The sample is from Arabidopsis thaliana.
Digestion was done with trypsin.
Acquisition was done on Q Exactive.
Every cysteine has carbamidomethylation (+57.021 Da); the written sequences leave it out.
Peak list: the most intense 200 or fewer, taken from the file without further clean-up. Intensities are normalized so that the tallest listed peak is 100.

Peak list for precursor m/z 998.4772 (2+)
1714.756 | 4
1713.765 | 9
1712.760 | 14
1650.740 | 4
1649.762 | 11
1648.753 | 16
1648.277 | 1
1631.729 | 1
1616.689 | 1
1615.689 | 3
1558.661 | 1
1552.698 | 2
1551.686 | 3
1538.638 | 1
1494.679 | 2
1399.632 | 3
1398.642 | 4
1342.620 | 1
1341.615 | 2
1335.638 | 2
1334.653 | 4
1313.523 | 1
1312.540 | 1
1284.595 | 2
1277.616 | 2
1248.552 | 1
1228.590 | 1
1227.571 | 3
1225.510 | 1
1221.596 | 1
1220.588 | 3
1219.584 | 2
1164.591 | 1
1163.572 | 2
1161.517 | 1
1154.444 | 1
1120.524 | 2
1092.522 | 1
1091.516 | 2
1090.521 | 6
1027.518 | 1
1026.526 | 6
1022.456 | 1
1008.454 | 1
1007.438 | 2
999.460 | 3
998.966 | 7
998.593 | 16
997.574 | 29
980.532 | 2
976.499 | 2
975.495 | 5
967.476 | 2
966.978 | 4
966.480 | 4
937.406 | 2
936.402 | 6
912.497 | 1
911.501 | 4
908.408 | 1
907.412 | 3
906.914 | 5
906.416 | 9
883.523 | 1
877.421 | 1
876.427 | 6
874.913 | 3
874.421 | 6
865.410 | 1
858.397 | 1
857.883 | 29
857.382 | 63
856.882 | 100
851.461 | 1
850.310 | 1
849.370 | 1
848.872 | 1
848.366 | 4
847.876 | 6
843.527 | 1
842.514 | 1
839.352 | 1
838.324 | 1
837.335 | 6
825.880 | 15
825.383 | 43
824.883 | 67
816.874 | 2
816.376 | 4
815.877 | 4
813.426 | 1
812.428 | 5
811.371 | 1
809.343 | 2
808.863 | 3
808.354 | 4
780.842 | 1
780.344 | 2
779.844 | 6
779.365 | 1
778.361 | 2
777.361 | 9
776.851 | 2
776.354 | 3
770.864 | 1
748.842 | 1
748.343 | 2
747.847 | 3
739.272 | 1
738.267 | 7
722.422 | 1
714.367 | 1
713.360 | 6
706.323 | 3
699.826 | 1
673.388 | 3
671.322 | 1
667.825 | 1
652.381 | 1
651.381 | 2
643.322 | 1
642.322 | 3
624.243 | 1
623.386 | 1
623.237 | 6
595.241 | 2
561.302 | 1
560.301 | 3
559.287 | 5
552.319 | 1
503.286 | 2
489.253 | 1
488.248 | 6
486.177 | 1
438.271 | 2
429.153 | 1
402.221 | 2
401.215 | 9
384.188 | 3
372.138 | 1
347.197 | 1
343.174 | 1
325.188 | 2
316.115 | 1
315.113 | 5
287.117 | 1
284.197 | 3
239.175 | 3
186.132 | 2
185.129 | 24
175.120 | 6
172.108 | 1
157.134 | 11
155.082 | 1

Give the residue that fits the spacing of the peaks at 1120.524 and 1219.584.
The match is valine (V): gap 99.060, residue mass 99.068.

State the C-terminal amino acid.
Arginine, symbol R.

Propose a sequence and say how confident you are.
ALVPGCGGGHDVVAM(+15.99)ASPER
Probability: 99%
Could also be: n/a

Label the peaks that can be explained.
y1	175.120
y3	401.215
y4	488.248
y5	559.287
y6	706.323
y7	777.361
y8	876.427
y9	975.495
y10	1090.521
y11	1227.571
y12	1284.595
y13	1341.615
y13^2+	671.322
y14	1398.642
y14^2+	699.826
y15	1558.661
y15^2+	779.844
y16	1615.689
y16^2+	808.354
y17	1712.760
y17^2+	856.882
b2	185.129
b3	284.197
b5	438.271
b10	906.416
b12	1120.524
b13	1219.584
y3-NH3	384.188
y6-CH4SO	642.322
y7-CH4SO	713.360
y8-CH4SO	812.428
y9-CH4SO	911.501
y10-CH4SO	1026.526
y14-CH4SO	1334.653
y14-CH4SO^2+	667.825
y15-CH4SO	1494.679
y15-CH4SO^2+	747.847
y16-CH4SO^2+	776.354
y17-CH4SO	1648.753
y17-CH4SO^2+	824.883
y17-H2O^2+	847.876
y17-NH3^2+	848.366
a2	157.134
a12	1092.522
p-CH4SO^2+	966.480
int PG	155.082
int PGC	315.113
int PGCGG	429.153
int PGCGGG	486.177
b2 13C	186.132
int PGC 13C	316.115
y3 13C	402.221
y4 13C	489.253
y6-CH4SO 13C	643.322
y7-CH4SO 13C	714.367
y15-CH4SO^2+ 13C	748.343
y15-CH4SO^2+ 13C2	748.842
y16-CH4SO^2+ 13C	776.851
y7 13C	778.361
y7 13C2	779.365
y15^2+ 13C	780.344
y15^2+ 13C2	780.842
y16^2+ 13C	808.863
y8-CH4SO 13C	813.426
y17-CH4SO^2+ 13C	825.383
y17-CH4SO^2+ 13C2	825.880
y17-NH3^2+ 13C	848.872
y17-NH3^2+ 13C2	849.370
y17^2+ 13C	857.382
y17^2+ 13C2	857.883
b10 13C	907.412
b10 13C2	908.408
y9-CH4SO 13C	912.497
p-CH4SO^2+ 13C	966.978
p-CH4SO^2+ 13C2	967.476
y9 13C	976.499
y10 13C	1091.516
y13 13C	1342.620
y16 13C	1616.689
y17-CH4SO 13C	1649.762
y17 13C	1713.765
y17 13C2	1714.756

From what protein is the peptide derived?
Thiocyanate methyltransferase 1 (HOL1, Q0WP12), residues 70 to 89; the same sequence is also encoded elsewhere (other genes: 1).

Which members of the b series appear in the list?
b2, b3, b5, b10, b12 and b13.

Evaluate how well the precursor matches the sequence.
Expected m/z 998.4724; deviation +4.8 ppm.